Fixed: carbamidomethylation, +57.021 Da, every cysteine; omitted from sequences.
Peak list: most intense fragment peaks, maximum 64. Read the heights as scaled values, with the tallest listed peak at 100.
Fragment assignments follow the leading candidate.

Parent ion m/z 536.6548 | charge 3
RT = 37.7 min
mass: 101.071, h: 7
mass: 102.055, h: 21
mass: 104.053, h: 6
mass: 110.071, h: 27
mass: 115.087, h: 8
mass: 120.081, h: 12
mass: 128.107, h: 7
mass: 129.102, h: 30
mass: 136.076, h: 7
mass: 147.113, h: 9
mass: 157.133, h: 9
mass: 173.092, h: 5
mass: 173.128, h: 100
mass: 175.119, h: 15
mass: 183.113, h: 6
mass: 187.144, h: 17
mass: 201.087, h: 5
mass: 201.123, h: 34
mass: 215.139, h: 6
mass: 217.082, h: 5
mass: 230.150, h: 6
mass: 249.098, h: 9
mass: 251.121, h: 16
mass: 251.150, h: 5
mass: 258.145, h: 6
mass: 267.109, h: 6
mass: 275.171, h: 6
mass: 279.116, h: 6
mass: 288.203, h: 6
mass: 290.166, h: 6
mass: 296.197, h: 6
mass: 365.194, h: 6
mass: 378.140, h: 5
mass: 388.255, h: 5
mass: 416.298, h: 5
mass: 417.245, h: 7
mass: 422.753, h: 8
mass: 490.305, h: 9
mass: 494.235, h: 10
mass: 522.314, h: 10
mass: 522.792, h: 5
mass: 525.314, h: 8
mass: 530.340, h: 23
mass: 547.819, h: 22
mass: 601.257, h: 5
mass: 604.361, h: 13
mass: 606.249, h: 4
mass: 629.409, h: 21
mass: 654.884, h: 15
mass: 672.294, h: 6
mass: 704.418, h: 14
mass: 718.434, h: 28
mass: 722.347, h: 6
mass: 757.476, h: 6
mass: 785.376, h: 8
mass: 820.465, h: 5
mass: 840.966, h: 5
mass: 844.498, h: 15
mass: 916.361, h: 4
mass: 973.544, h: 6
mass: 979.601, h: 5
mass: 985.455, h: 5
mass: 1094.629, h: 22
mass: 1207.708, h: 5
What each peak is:
147.113 → y1
275.171 → y2
388.255 → y3
525.314 → y4
979.601 → y9
490.305 → y9²⁺
1094.629 → y10
547.819 → y10²⁺
1207.708 → y11
604.361 → y11²⁺
654.884 → y12²⁺
704.418 → y13²⁺
201.123 → b2
129.102 → y1-H2O
258.145 → y2-NH3
183.113 → b2-H2O
173.128 → a2
187.144 → int(TL-CO)
215.139 → int(TL)
251.150 → int(HL)
101.071 → immonium Q
110.071 → immonium H
Proposed sequence: SIVTLDGGKLVHLQK [99%]
PTMs: none
Chemical formula: C72H126N20O21
Calculated monoisotopic mass: 1606.9406 Da
Share of listed intensity explained: 50%
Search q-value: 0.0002
Taxon: Homo sapiens
Neutral mass: 1606.943 Da
Stretches of unproven order: S1-I2, G7-V11

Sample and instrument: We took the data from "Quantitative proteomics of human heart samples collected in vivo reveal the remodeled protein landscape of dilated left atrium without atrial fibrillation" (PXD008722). Organism of origin: Homo sapiens. Conditions of this sample: material: right atrium biopsy; clinical group: mitral valve regurgitation; fraction: 6. Enzymatic digestion was performed using trypsin. Precursors were fragmented using HCD; instrument: Q Exactive.